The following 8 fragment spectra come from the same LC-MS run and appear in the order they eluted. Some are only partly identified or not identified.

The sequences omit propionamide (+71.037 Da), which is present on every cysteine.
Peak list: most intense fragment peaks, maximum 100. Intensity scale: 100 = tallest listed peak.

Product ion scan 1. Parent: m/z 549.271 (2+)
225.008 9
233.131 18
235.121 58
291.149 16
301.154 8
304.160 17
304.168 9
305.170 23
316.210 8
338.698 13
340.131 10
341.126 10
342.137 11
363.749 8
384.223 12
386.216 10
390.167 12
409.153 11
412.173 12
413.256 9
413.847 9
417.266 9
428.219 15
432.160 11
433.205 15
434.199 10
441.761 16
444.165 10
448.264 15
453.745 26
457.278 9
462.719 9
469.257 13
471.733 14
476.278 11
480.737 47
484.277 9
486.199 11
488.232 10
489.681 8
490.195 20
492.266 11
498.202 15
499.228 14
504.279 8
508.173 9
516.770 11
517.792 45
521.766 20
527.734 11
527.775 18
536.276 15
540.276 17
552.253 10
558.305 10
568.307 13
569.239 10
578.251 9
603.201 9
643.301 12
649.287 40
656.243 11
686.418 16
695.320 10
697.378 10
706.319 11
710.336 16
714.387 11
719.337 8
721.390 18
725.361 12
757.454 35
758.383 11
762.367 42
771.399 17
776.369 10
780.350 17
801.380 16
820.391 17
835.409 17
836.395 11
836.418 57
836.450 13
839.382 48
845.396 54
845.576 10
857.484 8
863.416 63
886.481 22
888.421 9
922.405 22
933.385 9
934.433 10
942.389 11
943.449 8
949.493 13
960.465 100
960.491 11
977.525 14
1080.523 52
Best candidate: HPTITDEER 85%
Modified residues: none
Protein's organism: Homo sapiens
Labelled peaks: 235.121: b2; 304.160: y2; 433.205: y3; 471.733: y8-H2O^2+; 480.737: y8^2+; 649.287: y5; 762.367: y6; 776.369: b7-H2O; 845.396: y7-H2O; 863.416: y7; 943.449: y8-NH3; 960.465: y8

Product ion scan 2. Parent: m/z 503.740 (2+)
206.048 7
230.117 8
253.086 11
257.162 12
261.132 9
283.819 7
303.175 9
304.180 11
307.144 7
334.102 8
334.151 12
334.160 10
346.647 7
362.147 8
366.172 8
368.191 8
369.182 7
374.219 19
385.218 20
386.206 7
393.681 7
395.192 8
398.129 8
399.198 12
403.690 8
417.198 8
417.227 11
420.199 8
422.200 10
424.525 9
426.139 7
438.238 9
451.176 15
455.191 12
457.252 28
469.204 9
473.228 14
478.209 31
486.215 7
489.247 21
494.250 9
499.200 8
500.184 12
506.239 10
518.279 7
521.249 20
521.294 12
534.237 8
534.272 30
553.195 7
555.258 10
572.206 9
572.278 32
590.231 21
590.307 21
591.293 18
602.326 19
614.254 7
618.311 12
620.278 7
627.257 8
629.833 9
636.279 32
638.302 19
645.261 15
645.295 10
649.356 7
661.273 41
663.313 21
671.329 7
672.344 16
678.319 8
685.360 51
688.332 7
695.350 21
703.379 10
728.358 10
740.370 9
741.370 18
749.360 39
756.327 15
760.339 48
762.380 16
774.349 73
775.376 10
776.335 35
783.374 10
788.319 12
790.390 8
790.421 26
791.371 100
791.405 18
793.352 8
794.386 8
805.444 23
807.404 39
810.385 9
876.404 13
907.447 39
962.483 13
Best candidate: EQLDM[Oxidation]AGAR 50%
Labelled peaks: 230.117: a2; 261.132: y5^2+; 303.175: y3; 366.172: y7-H2O^2+; 374.219: y4; 457.252: y5-CH4SO; 486.215: b4; 521.249: y5; 572.278: y6-CH4SO; 636.279: y6; 685.360: y7-CH4SO; 749.360: y7

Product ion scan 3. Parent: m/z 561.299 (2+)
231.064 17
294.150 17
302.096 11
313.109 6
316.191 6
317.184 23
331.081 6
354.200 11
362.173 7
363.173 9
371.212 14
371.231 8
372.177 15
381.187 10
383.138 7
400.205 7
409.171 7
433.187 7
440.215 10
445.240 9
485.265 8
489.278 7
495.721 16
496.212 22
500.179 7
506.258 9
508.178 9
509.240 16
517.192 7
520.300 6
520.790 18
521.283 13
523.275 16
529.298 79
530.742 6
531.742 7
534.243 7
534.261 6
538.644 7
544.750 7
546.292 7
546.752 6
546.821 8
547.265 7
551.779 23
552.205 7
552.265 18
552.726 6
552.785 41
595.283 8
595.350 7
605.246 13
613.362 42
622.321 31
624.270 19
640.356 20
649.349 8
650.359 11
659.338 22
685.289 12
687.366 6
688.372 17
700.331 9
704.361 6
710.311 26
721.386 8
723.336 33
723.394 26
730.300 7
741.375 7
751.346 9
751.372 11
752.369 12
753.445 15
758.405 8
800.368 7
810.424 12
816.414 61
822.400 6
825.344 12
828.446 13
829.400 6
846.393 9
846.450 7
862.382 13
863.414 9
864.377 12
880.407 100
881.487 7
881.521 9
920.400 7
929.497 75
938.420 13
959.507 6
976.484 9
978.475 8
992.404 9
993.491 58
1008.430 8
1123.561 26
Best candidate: KLEELQSM[Oxidation]K 99%
Modified residues: oxidation on M8
Protein's organism: Homo sapiens
Labelled peaks: 294.150: y2; 317.184: y3-CH4SO; 354.200: b3-NH3; 363.173: y3-H2O; 371.212: b6^2+; 371.231: b3; 372.177: internal LEE; 381.187: y3; 445.240: y4-CH4SO; 485.265: internal LEEL; 509.240: y4; 529.298: parent-CH4SO^2+; 552.785: parent-NH3^2+; 595.350: b5-H2O; 613.362: b5; 622.321: y5; 687.366: y6-CH4SO; 723.394: b6-H2O; 751.372: y6; 810.424: b7-H2O; 816.414: y7-CH4SO; 828.446: b7; 862.382: y7-H2O; 880.407: y7; 929.497: y8-CH4SO; 976.484: y8-NH3; 993.491: y8

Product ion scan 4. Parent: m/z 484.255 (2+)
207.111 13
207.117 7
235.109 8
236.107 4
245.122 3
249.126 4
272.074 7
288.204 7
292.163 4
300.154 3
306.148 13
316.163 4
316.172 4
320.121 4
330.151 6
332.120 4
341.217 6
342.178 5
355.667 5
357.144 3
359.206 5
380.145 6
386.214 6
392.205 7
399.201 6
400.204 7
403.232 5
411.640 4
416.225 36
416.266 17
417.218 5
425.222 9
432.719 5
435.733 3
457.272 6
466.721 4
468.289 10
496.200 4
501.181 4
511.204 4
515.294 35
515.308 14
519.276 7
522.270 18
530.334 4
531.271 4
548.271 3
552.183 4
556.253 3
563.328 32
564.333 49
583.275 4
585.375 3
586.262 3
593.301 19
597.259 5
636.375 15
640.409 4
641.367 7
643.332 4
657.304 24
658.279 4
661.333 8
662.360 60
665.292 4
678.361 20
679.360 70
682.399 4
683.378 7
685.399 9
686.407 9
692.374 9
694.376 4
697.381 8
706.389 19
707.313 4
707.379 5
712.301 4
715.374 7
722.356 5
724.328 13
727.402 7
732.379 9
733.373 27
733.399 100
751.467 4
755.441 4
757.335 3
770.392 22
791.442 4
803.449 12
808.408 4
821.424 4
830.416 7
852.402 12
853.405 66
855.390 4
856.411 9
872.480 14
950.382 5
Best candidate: SFAFVGPSR 85%
Modified residues: none
Protein's organism: Homo sapiens
Labelled peaks: 207.111: a2; 235.109: b2; 245.122: y2-NH3; 306.148: b3; 342.178: y3-NH3; 359.206: y3; 399.201: y4-NH3; 416.225: y4; 515.294: y5; 662.360: y6; 733.399: y7

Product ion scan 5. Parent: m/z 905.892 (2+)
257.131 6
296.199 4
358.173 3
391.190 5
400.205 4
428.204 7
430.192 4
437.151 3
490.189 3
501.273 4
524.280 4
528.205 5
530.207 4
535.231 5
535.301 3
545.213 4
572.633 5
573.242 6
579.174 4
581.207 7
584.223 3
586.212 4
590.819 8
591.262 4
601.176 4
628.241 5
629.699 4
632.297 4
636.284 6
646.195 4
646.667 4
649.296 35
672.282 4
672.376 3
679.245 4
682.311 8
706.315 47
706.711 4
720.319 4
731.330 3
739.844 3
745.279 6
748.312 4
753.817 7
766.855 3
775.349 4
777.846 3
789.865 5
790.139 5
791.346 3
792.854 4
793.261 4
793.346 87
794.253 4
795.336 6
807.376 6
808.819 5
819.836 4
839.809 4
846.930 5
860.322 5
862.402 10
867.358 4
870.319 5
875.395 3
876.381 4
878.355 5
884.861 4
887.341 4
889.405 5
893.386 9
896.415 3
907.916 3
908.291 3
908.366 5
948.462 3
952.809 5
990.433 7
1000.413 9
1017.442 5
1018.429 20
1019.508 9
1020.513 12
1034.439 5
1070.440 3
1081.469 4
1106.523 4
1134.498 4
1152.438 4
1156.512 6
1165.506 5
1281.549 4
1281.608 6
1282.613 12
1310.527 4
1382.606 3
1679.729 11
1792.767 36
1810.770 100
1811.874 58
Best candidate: unassigned

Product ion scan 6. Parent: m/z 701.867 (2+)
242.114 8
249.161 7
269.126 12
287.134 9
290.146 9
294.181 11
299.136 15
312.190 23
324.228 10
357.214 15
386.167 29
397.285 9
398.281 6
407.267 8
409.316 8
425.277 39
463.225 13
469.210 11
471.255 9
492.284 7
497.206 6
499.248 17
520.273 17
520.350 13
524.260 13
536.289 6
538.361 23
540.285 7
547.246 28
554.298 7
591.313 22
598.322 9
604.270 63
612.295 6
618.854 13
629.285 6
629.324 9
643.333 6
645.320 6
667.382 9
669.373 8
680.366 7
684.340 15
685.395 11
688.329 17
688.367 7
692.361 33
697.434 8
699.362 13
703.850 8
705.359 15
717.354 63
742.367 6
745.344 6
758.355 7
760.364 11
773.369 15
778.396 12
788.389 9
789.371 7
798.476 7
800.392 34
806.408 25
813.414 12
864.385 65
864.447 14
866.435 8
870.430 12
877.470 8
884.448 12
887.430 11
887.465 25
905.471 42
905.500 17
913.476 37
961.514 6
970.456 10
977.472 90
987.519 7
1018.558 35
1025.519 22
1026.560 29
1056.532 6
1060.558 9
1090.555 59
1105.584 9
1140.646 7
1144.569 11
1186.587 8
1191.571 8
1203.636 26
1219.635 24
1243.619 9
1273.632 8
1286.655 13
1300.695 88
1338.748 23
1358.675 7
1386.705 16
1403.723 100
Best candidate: not identified
Seems to contain ions of: TPLLLM[Oxidation]LGQEDR [z=2] - 290.146: y2; 312.190: b3; 425.277: b4; 538.361: b5; 547.246: y4; 604.270: y5; 685.395: b6; 717.354: y6; 798.476: b7; 864.385: y7; 977.472: y8; 1090.555: y9; 1203.636: y10; 1300.695: y11

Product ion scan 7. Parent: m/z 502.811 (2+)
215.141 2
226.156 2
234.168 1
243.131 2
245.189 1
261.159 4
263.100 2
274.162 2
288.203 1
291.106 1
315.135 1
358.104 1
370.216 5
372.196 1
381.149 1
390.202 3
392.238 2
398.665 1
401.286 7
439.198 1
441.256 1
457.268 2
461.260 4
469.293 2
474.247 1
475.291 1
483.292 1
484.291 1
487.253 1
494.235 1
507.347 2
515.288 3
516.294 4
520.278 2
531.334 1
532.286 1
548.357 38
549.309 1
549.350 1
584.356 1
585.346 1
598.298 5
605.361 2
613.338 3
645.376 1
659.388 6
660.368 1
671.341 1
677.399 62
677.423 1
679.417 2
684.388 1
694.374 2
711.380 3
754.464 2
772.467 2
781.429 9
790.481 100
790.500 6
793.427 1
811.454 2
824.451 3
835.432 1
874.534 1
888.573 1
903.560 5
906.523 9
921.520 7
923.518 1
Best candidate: TLIEFLLR 95%
Modified residues: none
Protein's organism: Homo sapiens
Labelled peaks: 215.141: b2; 261.159: internal FL; 288.203: y2; 390.202: internal IEF; 401.286: y3; 457.268: b4; 531.334: y4-NH3; 548.357: y4; 659.388: y5-H2O; 660.368: y5-NH3; 677.399: y5; 772.467: y6-H2O; 790.481: y6; 903.560: y7

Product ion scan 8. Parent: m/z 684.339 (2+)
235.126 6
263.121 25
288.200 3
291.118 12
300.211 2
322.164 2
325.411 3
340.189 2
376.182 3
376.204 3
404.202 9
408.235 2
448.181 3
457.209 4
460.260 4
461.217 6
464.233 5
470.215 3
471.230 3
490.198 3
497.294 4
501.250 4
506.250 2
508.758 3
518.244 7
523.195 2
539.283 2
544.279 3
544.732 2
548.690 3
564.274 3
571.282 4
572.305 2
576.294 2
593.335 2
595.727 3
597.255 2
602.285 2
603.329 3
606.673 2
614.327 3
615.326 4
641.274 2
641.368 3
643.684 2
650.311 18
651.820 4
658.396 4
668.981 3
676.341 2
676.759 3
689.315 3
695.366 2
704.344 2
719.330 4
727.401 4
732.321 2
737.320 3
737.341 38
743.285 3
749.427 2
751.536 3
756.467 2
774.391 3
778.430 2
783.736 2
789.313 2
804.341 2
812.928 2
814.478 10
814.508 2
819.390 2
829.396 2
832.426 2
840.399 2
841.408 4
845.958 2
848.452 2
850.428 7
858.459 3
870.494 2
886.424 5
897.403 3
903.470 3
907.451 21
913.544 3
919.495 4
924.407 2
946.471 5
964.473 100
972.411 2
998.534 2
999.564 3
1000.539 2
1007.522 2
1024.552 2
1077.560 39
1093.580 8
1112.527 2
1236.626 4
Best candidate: no confident match

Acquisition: Species sampled: Homo sapiens. Conditions of this sample: material: cerebral cortex; clinical group: chronic traumatic encephalopathy; extract: sarkosyl-insoluble fraction. The proteins underwent trypsin digestion. Spectra were acquired on timsTOF Pro.